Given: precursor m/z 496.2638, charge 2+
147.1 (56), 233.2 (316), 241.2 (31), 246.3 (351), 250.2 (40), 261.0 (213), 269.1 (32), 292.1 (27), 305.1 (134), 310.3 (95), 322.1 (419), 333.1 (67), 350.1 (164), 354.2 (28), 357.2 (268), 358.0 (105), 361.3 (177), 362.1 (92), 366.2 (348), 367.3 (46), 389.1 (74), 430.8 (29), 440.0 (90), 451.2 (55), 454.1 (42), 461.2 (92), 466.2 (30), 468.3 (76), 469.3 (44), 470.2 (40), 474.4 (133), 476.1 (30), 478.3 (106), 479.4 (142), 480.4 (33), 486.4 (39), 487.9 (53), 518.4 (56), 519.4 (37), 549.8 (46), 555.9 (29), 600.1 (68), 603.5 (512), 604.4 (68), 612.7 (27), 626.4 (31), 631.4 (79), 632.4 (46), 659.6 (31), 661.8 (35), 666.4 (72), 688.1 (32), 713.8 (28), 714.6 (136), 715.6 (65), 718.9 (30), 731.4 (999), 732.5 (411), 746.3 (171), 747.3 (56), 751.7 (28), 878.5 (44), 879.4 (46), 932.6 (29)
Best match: LFQELDAR
P(correct): 0.99
Monoisotopic mass: 990.5134 Da
Explained intensity: 60%
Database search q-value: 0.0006
Neutral mass: 990.513 Da
Order not fixed by the main ion series: A7-R8
Peak annotations: 233.2 [a2], 246.3 [y2], 261.0 [b2], 357.2 [y6-H2O++], 361.3 [y3 or a3], 366.2 [y6++], 389.1 [b3], 440.0 [y7++], 474.4 [y4], 518.4 [b4], 603.5 [y5], 604.4 [y5 13C], 631.4 [b5], 731.4 [y6], 732.5 [y6 13C], 746.3 [b6], 747.3 [b6 13C], 878.5 [y7]

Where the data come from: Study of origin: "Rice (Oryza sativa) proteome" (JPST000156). Sampled organism(s): Oryza sativa. Protein digestion was performed with trypsin. Instrument used: LTQ Orbitrap. MS2 resolution: low (0.5 m/z tolerance).